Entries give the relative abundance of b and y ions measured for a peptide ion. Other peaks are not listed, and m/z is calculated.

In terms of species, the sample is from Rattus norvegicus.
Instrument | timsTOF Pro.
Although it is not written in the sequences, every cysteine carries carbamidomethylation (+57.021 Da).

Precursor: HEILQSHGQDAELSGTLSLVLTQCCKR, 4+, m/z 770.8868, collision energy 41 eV
  (451.728,392) <b8++>
  (483.236,587) <y7++>
  (532.771,402) <y8++>
  (573.270,505) <b10++>
  (608.789,732) <b11++>
  (621.336,660) <b5+>
  (623.275,330) <y4+>
  (673.310,907) <b12++>
  (729.852,825) <b13++>
  (751.334,536) <y5+>
  (768.405,619) <y13++>
  (773.368,959) <b14++>
  (801.879,845) <b15++>
  (811.921,619) <y14++>
  (845.426,619) <b7+>
  (852.381,577) <y6+>
  (852.403,237) <b16++>
  (965.466,330) <y7+>
  (968.503,1000) <y17++>
  (1145.533,340) <b10+>
  (1177.618,495) <y9+>

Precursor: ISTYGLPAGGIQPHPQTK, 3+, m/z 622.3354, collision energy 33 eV
  (354.195,510) <y6++>
  (418.225,385) <y7++>
  (473.272,484) <y4+>
  (503.277,505) <y9++>
  (522.256,94) <b5+>
  (531.788,588) <y10++>
  (567.307,755) <y11++>
  (610.331,443) <y5+>
  (615.833,1000) <y12++>
  (635.340,526) <b6+>
  (672.375,401) <y13++>
  (700.886,286) <y14++>
  (707.383,177) <y6+>
  (732.393,276) <b7+>
  (782.418,479) <y15++>
  (832.941,292) <y16++>
  (835.442,365) <y7+>
  (876.457,375) <y17++>
  (917.473,240) <b10+>
  (1005.548,167) <y9+>
  (1062.569,214) <y10+>
  (1133.606,198) <y11+>
  (1230.659,57) <y12+>
  (1343.743,292) <y13+>

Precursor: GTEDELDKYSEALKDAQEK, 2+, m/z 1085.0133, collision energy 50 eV
  (475.251,1000) <y4+>
  (532.189,708) <b5+>
  (590.278,398) <y5+>
  (718.373,767) <y6+>
  (760.300,417) <b7+>
  (902.494,845) <y8+>
  (1051.458,515) <b9+>
  (1118.569,485) <y10+>
  (1281.632,272) <y11+>

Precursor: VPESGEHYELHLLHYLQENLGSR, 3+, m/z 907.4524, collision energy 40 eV
  (470.225,907) <b5+>
  (540.278,550) <y9++>
  (546.299,264) <y5+>
  (599.267,574) <b6+>
  (608.807,729) <y10++>
  (665.349,922) <y11++>
  (752.875,1000) <b13++>
  (803.401,256) <y7+>
  (846.963,752) <y14++>
  (902.936,357) <b15++>
  (916.485,310) <y8+>
  (993.016,442) <y16++>
  (1023.508,604) <b17++>
  (1028.432,542) <b9+>
  (1079.548,279) <y9+>
  (1154.577,426) <y19++>
  (1201.592,388) <b20++>
  (1216.607,411) <y10+>

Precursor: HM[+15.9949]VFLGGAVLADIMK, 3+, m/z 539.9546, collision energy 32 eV
  (285.102,293) <b2+>
  (351.176,772) <b6++>
  (379.686,1000) <b7++>
  (384.170,821) <b3+>
  (464.739,756) <b9++>
  (506.264,219) <y4+>
  (531.238,724) <b4+>
  (577.301,447) <y5+>
  (644.323,537) <b5+>
  (667.381,81) <y13++>
  (690.385,553) <y6+>
  (701.344,374) <b6+>
  (758.365,553) <b7+>
  (789.454,350) <y7+>
  (829.403,415) <b8+>
  (928.471,593) <b9+>
  (974.534,260) <y10+>